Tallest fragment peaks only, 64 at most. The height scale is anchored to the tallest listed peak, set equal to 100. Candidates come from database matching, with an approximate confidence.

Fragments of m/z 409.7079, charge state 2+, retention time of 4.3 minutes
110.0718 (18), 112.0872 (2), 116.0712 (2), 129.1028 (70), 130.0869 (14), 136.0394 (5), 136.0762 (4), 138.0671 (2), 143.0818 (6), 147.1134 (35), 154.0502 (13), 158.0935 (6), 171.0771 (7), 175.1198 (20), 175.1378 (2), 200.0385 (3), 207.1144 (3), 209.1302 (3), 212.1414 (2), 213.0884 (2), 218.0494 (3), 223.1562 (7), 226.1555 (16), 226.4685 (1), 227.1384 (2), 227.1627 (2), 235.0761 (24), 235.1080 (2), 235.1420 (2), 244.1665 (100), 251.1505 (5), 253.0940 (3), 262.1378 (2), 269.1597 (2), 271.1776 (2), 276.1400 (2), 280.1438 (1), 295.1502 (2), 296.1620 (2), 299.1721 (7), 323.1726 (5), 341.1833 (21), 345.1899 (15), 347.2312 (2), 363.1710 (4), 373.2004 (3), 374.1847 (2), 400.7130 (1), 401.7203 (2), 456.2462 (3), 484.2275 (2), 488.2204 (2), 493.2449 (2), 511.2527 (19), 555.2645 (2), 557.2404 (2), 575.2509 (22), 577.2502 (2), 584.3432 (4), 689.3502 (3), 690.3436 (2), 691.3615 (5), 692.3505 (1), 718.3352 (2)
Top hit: SM[Oxidation]KPDPK
Match confidence: 95%
Modified residues: oxidation on M2 | Formula: C34H59N9O12S | Calculated mass: 817.4004 Da | Precursor mass error: +1.0 ppm | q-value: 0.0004 | Measured neutral mass: 817.401 Da
Assignments: y2 = 244.1665, y1-H2O = 129.1028, y1 = 147.1134, b2 = 235.0761, b5 = 575.2509, y3-H2O = 341.1833, b5-CH4SO = 511.2527, y2-H2O = 226.1555, y1-NH3 = 130.0869, b2-CH4SO = 171.0771, b3-CH4SO = 299.1721, b3 = 363.1710, y5 = 584.3432, y4 = 456.2462, internal PD = 213.0884, internal M[Oxidation]K = 276.1400, y2-NH3 = 227.1384, internal M[Oxidation]KPD = 488.2204, b5-H2O = 557.2404

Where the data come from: Digestion: trypsin. Which fragmentation method? HCD.